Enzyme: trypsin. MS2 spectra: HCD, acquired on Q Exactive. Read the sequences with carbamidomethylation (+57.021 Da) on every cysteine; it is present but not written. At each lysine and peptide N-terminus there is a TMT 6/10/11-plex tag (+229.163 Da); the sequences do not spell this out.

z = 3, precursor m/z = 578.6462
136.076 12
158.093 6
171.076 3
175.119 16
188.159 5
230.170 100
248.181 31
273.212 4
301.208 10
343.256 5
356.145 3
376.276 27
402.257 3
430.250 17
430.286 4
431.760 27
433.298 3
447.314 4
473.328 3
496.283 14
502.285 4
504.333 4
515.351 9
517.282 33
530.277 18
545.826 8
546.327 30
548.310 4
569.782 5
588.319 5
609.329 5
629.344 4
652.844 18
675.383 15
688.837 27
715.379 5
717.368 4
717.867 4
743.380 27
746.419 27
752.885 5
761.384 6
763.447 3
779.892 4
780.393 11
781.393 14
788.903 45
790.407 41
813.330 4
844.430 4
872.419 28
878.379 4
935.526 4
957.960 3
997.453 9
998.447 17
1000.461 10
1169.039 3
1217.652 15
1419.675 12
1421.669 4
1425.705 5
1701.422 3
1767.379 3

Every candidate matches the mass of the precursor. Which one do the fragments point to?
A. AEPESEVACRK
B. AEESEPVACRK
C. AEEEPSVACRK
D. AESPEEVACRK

Which one? D, AESPEEVACRK. b and y ion matches: 10 for A, 9 for B, 9 for C and 13 for D.

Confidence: very high
Peak identities:
230.170  whole tag
273.212  a1
301.208  b1
356.145  internal PEE
376.276  y1
402.257  a2
430.250  b2
431.760  y5^2
496.283  y6^2
515.351  y2-NH3
517.282  b3
609.329  y8^2
652.844  y9^2
675.383  y3-NH3
715.379  a5
717.368  y10^2
717.867  y10^2 M+1
743.380  b5
746.419  y4-NH3
763.447  y4
844.430  a6
872.419  b6
1217.652  y8